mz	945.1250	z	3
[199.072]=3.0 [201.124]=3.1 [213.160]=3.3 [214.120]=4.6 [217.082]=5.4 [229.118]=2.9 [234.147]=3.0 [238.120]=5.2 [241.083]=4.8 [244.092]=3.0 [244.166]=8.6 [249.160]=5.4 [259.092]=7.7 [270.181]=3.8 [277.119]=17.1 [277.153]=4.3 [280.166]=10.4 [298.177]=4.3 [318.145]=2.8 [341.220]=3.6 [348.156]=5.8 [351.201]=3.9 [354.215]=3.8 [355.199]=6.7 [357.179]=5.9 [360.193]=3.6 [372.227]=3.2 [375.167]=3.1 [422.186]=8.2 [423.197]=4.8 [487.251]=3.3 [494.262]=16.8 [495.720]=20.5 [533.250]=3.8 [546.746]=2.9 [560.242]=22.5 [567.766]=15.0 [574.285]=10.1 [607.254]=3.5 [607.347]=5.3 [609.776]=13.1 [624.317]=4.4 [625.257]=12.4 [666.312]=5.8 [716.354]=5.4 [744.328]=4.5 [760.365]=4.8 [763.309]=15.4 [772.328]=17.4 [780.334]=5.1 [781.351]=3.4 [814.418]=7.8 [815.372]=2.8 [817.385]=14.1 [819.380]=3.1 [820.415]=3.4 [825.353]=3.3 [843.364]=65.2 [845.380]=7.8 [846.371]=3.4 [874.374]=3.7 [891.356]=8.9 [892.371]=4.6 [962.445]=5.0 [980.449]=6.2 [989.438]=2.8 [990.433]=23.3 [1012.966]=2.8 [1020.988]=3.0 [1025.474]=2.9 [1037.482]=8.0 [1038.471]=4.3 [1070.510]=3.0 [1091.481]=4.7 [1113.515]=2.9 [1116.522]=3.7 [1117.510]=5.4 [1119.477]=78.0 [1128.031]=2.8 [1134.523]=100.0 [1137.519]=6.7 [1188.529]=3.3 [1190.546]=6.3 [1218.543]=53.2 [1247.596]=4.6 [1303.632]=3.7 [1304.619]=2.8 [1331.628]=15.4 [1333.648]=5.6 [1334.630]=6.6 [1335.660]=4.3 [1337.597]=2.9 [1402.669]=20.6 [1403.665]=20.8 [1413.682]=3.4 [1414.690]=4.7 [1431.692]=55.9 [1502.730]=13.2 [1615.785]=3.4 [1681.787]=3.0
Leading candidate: HGIDSDFAFEVIAPSIPGYGWSDQPK, probability 99%
PTMs: none; Elemental formula: C131H185N31O40; Precursor error: +4.8 ppm; Share of listed intensity explained: 76%; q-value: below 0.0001; Observed mass: 2832.353 Da; Order not shown by the fragments: H1-D4, S5-D6, P17-G18, P25-K26
Peak assignments: internal-SI 201.124 | internal-VI 213.160 | internal-ID 229.118 | internal-DQ 244.092 | y2 244.166 | internal-FE 277.119 | internal-PSI-H2O 280.166 | internal-PSI 298.177 | internal-PGY 318.145 | internal-AFE 348.156 | y3-H2O 354.215 | y3-NH3 355.199 | y3 372.227 | internal-PGYG 375.167 | b8++ 422.186 | b4 423.197 | y4 487.251 | b9++ 495.720 | b10++ 560.242 | y10++ 567.766 | y5 574.285 | b6-H2O 607.254 | b11++ 609.776 | b6 625.257 | b12++ 666.312 | y13++ 716.354 | a7 744.328 | y6 760.365 | b7 772.328 | a8 815.372 | y7 817.385 | b8-H2O 825.353 | b8 843.364 | y8-H2O 962.445 | y8 980.449 | b9 990.433 | a10 1091.481 | y10-H2O 1116.522 | b10 1119.477 | y10 1134.523 | a11 1190.546 | b11 1218.543 | y11 1247.596 | a12 1303.632 | b12 1331.628 | y12 1334.630 | b13 1402.669 | b13 M+1 1403.665 | y13-H2O 1413.682 | y13-H2O M+1 1414.690 | y13 1431.692 | y14 1502.730

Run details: The protease used was trypsin. Fragmentation type: HCD.